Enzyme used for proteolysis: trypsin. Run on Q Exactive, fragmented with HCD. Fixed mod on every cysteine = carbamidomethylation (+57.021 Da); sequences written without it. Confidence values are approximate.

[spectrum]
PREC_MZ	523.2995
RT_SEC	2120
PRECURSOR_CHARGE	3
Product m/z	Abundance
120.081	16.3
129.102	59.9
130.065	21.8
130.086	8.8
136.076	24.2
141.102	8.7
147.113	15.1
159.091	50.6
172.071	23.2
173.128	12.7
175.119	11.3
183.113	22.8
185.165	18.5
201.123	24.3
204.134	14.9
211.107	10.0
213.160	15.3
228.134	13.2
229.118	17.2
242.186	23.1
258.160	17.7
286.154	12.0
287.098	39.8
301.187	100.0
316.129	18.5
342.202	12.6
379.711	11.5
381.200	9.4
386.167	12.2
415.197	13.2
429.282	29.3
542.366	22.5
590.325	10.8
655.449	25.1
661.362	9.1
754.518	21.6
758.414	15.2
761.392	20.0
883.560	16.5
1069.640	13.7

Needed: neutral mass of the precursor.
The neutral mass is 1566.877 Da, from (m/z − 1.00728) × 3.

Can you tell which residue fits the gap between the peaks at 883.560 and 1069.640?
The two peaks differ by 186.080; this matches tryptophan (W), residue mass 186.079.

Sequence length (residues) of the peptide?
Residue count: 14.

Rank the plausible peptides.
INGDVWEVILKPGK
Certainty: high
Next best: none close

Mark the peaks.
{"y1-H2O": 129.102, "y1-NH3": 130.086, "y1": 147.113, "W immonium": 159.091, "int NG": 172.071, "int VI-CO": 185.165, "int EV-CO": 201.123, "y2": 204.134, "b2-NH3": 211.107, "int VI": 213.160, "b2": 228.134, "int EV": 229.118, "int LK": 242.186, "int VW-CO": 258.160, "int VW": 286.154, "int NGD": 287.098, "y3": 301.187, "int WE": 316.129, "int EVI": 342.202, "int NGDV": 386.167, "int VWE": 415.197, "y4": 429.282, "y5": 542.366, "y6": 655.449, "y7": 754.518, "y8": 883.560, "y9": 1069.640}

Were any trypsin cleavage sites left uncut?
No missed cleavages.

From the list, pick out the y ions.
y1, y2, y3, y4, y5, y6, y7, y8 and y9.

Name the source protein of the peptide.
S-adenosylmethionine:tRNA ribosyltransferase-isomerase (queA, A3DE14, Acetivibrio thermocellus), residues 87 to 100.